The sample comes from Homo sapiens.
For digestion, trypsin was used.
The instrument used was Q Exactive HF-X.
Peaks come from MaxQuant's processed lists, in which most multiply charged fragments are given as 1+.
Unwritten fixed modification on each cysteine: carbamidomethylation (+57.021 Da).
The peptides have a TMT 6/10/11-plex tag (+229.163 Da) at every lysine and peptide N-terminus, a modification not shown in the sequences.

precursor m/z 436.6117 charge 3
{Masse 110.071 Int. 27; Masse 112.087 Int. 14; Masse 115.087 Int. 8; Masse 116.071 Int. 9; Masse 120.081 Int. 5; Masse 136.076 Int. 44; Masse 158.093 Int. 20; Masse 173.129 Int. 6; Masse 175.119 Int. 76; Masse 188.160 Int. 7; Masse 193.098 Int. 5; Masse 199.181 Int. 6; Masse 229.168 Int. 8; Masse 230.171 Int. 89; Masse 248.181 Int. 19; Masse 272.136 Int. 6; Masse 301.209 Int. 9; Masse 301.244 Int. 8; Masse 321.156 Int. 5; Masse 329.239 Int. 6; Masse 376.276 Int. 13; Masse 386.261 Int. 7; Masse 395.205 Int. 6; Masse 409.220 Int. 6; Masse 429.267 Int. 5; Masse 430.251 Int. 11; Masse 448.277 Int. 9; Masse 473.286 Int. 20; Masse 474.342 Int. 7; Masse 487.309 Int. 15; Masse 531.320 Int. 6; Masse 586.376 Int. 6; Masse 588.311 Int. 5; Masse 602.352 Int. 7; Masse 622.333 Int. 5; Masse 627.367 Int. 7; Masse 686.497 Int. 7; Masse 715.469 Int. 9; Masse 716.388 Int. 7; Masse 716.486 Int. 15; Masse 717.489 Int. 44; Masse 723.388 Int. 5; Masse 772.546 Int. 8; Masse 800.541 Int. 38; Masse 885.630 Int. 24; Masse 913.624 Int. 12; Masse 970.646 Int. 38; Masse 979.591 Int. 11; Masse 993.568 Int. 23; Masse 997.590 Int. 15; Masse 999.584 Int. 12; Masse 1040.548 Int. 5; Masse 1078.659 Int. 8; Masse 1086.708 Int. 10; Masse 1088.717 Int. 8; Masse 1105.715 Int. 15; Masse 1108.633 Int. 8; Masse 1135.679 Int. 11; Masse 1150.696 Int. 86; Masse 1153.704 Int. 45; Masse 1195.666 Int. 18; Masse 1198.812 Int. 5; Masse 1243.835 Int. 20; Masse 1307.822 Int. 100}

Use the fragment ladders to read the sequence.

From precursor m/z 436.6117 and charge 3+, the neutral mass comes to 1306.813 Da.

y ions: C-terminus first, starting mass water plus a proton (19.018):
y1 175.119: +156.101 = R
y3 395.205: +220.086 = possibly G + Y
y5 622.333: +227.128 = possibly A + R, or L/I + N, or Q + V
y6 979.591: +357.258 = K(+229.16)
Gap from the last y ion to MH+: 328.23 = V with the terminal +229.16

b ions: N-terminus first, starting mass one proton (1.007):
b1 329.239: +328.232 = V with the terminal +229.16
b2 686.497: +357.258 = K(+229.16)
b3 800.541: +114.044 = N
b4 913.624: +113.083 = L/I
b5 970.646: +57.022 = G
Delta (MH+ - H2O - last b): 319.16 = possibly R + Y

b 970.646 plus y 175.119 differs from the neutral mass plus two protons by 163.06 = Y

The matched sequence, VKNLGYR, has a theoretical mass of 1306.813 Da. Note that the steps do not separate L from I.

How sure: almost certain
Annotated peaks: 175.119 = y1 | 395.205 = y3 | 622.333 = y5 | 979.591 = y6 | 329.239 = b1 | 686.497 = b2 | 800.541 = b3 | 913.624 = b4 | 970.646 = b5 | 158.093 = y1-NH3 | 321.156 = y2-NH3 | 301.244 = a1 | 772.546 = a3 | 885.630 = a4 | 1307.822 = prec | 112.087 = immonium R-NH3 | 136.076 = immonium Y | 230.171 = whole tag